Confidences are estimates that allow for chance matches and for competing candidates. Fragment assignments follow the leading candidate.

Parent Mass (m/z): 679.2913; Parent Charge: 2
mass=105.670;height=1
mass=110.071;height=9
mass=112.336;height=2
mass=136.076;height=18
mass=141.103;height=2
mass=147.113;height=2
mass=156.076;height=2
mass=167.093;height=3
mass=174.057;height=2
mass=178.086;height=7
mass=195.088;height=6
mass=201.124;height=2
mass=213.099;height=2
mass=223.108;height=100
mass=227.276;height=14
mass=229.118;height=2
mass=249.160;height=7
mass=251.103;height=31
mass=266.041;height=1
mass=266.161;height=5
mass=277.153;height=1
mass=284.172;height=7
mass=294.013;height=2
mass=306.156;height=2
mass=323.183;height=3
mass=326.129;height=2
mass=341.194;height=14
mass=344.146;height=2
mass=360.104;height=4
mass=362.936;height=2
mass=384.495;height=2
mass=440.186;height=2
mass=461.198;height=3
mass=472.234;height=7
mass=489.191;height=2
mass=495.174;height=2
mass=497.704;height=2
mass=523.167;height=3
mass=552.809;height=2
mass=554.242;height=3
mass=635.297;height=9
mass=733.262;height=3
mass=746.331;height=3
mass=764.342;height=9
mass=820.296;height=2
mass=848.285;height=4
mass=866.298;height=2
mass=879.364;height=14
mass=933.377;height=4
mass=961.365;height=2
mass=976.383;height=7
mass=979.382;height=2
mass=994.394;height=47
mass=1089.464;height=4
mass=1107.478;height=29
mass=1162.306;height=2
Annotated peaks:
mz,ion
147.113,y1
284.172,y2
341.194,y3
472.234,y4
635.297,y5
764.342,y6
879.364,y7
440.186,y7++
994.394,y8
497.704,y8++
1107.478,y9
554.242,y9++
251.103,b2
266.161,y2-H2O
323.183,y3-H2O
746.331,y6-H2O
976.383,y8-H2O
489.191,y8-NH3++
1089.464,y9-H2O
223.108,a2
167.093,internal GH-CO
195.088,internal GH
201.124,internal ID-CO
229.118,internal ID
249.160,internal YI-CO
277.153,internal YI
326.129,internal MGH
344.146,internal IDD
360.104,internal DDE
523.167,internal DDEY
110.071,imm. H
136.076,imm. Y
Putative peptide: SYIDDEYMGHK
Confidence: 99%
Other candidates: none found
Calculated mass: 1356.5656 Da; Precursor error: +1.8 ppm; Bond coverage: 9 of 10; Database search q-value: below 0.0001; Neutral mass: 1356.568 Da; Stretches of unproven order: S1-Y2

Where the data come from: Protein digestion was performed with trypsin. Which fragmentation method? HCD.